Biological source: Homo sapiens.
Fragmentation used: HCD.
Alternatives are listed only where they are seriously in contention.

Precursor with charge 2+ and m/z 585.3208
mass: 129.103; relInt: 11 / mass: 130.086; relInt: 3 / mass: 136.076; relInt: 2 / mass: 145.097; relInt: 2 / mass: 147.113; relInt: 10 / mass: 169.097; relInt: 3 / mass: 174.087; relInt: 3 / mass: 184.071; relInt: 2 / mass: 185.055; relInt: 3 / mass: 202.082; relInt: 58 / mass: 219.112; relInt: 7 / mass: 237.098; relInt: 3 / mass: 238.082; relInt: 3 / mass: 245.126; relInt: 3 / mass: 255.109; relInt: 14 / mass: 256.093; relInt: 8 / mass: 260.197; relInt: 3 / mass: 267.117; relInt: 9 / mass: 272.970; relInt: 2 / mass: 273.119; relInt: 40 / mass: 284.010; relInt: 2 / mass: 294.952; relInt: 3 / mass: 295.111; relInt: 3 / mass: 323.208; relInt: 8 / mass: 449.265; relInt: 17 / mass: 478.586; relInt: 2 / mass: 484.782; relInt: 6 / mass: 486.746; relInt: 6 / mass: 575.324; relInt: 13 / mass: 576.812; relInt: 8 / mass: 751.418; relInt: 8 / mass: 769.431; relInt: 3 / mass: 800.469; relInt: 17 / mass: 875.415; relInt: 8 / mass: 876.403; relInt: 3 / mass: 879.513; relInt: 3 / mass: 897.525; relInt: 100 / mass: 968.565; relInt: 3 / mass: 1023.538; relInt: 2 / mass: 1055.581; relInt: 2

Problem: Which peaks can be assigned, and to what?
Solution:
mz,ion
147.113,y1
260.197,y2
575.324,y5
800.469,y7
897.525,y8
449.265,y8++
968.565,y9
484.782,y9++
1055.581,y10
202.082,b2
273.119,b3
1023.538,b10
129.103,y1-H2O
130.086,y1-NH3
879.513,y8-H2O
184.071,b2-H2O
185.055,b2-NH3
255.109,b3-H2O
256.093,b3-NH3
174.087,a2
245.126,a3
576.812,precursor-NH3++
169.097,internal AP
323.208,internal PPK

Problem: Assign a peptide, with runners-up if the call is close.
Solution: NSAPPKPMSLK, confident, 99%

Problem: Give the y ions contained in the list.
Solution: y1, y2, y5, y7, y8, y9 and y10.

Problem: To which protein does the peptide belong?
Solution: T-complex protein 10A homolog 1 (TCP10L, Q8TDR4), residues 161 to 171.

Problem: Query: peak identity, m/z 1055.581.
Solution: The ion observed at m/z 1055.581 is y10. It represents the last 10 residues (SAPPKPMSLK), charge 1+.